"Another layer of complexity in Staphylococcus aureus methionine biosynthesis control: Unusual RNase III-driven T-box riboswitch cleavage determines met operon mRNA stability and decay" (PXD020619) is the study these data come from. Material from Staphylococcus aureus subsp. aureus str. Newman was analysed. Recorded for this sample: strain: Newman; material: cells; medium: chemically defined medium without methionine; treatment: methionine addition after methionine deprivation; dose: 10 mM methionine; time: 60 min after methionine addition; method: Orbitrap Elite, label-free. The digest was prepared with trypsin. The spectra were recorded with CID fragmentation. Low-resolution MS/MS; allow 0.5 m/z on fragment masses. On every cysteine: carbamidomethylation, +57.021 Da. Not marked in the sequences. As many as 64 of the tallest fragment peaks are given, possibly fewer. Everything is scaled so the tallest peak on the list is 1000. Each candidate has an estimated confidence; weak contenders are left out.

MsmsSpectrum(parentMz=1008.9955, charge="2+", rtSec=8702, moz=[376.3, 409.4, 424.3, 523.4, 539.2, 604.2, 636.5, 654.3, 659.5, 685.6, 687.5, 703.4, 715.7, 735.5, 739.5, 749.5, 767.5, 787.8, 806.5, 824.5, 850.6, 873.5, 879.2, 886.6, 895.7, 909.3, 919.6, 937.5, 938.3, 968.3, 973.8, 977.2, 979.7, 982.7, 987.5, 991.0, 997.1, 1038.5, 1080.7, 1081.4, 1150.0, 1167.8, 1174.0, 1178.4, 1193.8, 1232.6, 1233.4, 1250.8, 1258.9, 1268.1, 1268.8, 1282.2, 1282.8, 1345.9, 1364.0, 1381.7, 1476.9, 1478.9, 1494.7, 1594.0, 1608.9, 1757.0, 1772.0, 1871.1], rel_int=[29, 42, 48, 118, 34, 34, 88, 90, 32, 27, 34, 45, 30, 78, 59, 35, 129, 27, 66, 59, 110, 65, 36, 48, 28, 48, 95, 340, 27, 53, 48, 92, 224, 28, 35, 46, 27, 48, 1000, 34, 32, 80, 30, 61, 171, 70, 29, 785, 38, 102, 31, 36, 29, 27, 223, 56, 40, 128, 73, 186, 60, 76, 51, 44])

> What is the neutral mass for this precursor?
By the relation M = (m/z − 1.00728) × 2, M is 2015.976 Da.

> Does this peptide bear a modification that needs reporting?
The answer is yes: oxidation on M1.

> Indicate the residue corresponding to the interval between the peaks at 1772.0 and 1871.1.
The observed gap, 99.1, agrees with the residue mass of valine (V), 99.1.

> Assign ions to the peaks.
409.4 (y3), 523.4 (y4), 636.5 (y5), 735.5 (y6), 850.6 (y7), 979.7 (y8), 1080.7 (y9), 1193.8 (y10), 1250.8 (y11), 1364.0 (y12), 1478.9 (y13), 1594.0 (y14), 1757.0 (y15), 879.2 (y15++), 424.3 (b3), 539.2 (b4), 654.3 (b5), 767.5 (b6), 824.5 (b7), 937.5 (b8), 1038.5 (b9), 1381.7 (b12), 1494.7 (b13), 1608.9 (b14), 1772.0 (b15), 1871.1 (b16), 1345.9 (y12-H2O), 749.5 (b6-H2O), 806.5 (b7-H2O), 919.6 (b8-H2O), 1476.9 (b13-H2O), 739.5 (a6), 938.3 (b8 isotope)

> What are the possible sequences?
M[Oxidation]LYDDLGITEDVLNYVK [0.99]

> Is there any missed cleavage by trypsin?
None were missed.

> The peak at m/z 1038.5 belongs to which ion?
The ion at m/z 1038.5 is b9, corresponding to the first 9 residues (MLYDDLGIT), charge 1+.

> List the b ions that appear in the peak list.
b3, b4, b5, b6, b7, b8, b9, b12, b13, b14, b15 and b16.